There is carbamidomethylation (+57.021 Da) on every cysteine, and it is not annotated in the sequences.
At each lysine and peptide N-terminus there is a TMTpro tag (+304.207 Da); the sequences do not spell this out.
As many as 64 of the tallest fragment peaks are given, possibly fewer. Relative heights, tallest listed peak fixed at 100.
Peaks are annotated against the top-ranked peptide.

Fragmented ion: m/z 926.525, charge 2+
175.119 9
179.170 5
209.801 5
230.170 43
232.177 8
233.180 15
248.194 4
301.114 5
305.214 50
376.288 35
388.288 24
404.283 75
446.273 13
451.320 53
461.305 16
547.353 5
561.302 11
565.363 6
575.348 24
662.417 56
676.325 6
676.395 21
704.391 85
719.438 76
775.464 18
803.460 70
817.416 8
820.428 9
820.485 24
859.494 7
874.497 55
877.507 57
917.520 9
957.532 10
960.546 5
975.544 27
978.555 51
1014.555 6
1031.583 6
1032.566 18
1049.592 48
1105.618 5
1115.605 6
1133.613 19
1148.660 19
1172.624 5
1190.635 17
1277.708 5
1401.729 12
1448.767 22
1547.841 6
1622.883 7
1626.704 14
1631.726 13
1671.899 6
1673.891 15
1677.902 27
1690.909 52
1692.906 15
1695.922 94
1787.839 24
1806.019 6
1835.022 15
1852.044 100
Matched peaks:
m/z 451.32: y1 +K
m/z 565.36: y2 +N
m/z 662.42: y3 +P
m/z 719.44: y4 +G
m/z 820.49: y5 +T
m/z 877.51: y6 +G
m/z 978.56: y7 +T
m/z 1049.59: y8 +A
m/z 1148.66: y9 +V
m/z 1277.71: y10 +E
m/z 1448.77: y12 +GN
m/z 404.28: b1 +V
m/z 461.31: b2 +G
m/z 575.35: b3 +N
m/z 704.39: b4 +E
m/z 803.46: b5 +V
m/z 874.50: b6 +A
m/z 975.54: b7 +T
m/z 1032.57: b8 +G
m/z 1133.61: b9 +T
m/z 1190.64: b10 +G
m/z 1401.73: b12 +PN
m/z 859.49: y6-18
m/z 960.55: y7-18
m/z 1031.58: y8-18
m/z 957.53: b7-18
m/z 1014.56: b8-18
m/z 1115.61: b9-18
m/z 1172.62: b10-18
m/z 376.29: a1
m/z 547.35: a3
m/z 676.40: a4
m/z 775.46: a5
m/z 1105.62: a9
m/z 917.52: precursor-18^2
m/z 1852.04: precursor
m/z 301.11: int(GNE)
m/z 305.21: intact tag
Interpretation: VGNEVATGTGPNK
Confidence in the match: 0.99
Alternative assignments: none
Mods: only the fixed ones
Formula: C67[13C]14H136N18[15N]4O26
Theoretical neutral mass: 1851.0347 Da
Share of listed intensity explained: 71%
Bonds covered: 12 of 12
Protein's organism: Homo sapiens
Precursor neutral mass: 1851.035 Da

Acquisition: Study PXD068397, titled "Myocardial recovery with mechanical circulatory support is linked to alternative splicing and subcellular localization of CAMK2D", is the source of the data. The sample is from Homo sapiens. Protease: trypsin. These spectra were measured on Q Exactive HF-X. Charge deconvolution was applied to those fragments whose charge was readable.